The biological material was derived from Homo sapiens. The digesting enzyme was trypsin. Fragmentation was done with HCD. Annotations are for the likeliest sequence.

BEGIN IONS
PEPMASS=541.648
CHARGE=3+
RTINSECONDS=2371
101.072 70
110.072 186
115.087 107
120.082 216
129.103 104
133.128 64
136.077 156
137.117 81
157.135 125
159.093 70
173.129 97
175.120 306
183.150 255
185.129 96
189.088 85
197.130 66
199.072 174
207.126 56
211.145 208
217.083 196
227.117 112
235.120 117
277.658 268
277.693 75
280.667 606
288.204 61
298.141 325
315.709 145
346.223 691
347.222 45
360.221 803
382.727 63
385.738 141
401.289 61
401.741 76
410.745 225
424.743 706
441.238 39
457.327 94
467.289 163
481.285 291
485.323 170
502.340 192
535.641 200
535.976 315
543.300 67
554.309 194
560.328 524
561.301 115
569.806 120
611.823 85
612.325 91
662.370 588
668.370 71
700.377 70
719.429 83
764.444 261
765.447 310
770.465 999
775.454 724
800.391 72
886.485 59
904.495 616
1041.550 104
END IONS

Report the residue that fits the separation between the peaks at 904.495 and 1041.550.
A residue mass of 137.059, that of histidine (H), matches the observed gap of 137.055.

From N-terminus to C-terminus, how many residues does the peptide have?
13 residues long.

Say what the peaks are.
y1 +R = 175.120, y2 +I = 288.204, y3 +L = 401.289, y4 +T = 502.340, y5 +C[Carbamidomethyl] = 662.370, y6 +L = 775.454, y7 +E = 904.495, y8 +H = 1041.550, y9^2 +P = 569.806, b4 = 485.323, b6 +PH = 719.429, b6^2 = 360.221, b7^2 +E = 424.743, b8^2 +L = 481.285, b9^2 +C[Carbamidomethyl] = 561.301, b10^2 +T = 611.823, b11^2 +L = 668.370, y7-H2O = 886.485, b2-NH3 = 227.117, a4 = 457.327, parent-H2O^3 = 535.641, parent-NH3^3 = 535.976, internal-LP-CO = 183.150, internal-PH-CO = 207.126, internal-LP = 211.145, internal-PH = 235.120, immonium H = 110.072, b10^2 13C = 612.325

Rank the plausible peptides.
SRKLPHELC[Carbamidomethyl]TLIR
Estimated probability: 99%

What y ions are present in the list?
y1, y2, y3, y4, y5, y6, y7, y8 and y9.

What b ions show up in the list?
b4, b6, b7, b8, b9, b10 and b11.